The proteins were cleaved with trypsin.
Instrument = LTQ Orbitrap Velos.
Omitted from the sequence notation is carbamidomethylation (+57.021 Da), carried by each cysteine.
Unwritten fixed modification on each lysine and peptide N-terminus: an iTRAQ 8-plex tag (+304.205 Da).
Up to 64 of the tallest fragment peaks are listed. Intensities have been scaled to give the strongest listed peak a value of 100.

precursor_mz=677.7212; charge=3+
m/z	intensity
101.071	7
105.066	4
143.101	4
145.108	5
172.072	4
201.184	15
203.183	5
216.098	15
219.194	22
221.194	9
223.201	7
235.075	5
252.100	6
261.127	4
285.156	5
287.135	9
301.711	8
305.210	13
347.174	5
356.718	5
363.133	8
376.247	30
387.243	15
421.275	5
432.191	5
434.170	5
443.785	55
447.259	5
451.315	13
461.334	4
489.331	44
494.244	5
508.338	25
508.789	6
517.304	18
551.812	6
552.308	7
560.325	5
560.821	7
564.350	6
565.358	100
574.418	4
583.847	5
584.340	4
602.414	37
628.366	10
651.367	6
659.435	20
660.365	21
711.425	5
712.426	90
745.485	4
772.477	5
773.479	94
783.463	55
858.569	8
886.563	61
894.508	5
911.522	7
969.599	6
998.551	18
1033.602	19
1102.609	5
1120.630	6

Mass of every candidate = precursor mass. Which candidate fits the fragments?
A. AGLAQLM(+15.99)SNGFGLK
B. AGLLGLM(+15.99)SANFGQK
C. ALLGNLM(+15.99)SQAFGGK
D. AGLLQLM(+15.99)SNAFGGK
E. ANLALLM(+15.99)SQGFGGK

Answer: C

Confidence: 0.99
Annotated peaks: y3 565.358 | b5 773.479 | y4 712.426 | b6 886.563 | y5 783.463 | b2 489.331 | b3 602.414 | b1 376.247 | y2 508.338 | b4 659.435 | b7 1033.602 | y7 998.551 | SQ internal 216.098 | y1 451.315 | cleaved tag 305.210 | SQA internal 287.135 | a6 858.569 | M(+15.99)SQ internal 363.133 | y6 911.522 | immonium Q 101.071 | b7-CH4SO 969.599 | b8 1120.630 | y4++ 356.718 | LGN internal 285.156 | b8-H2O 1102.609 | M(+15.99)SQA internal 434.170 | M(+15.99)S internal 235.075 | GNLM(+15.99) internal 432.191 | a2 461.334 | a3 574.418 | a5 745.485 | LM(+15.99) internal 261.127 | GN internal 172.072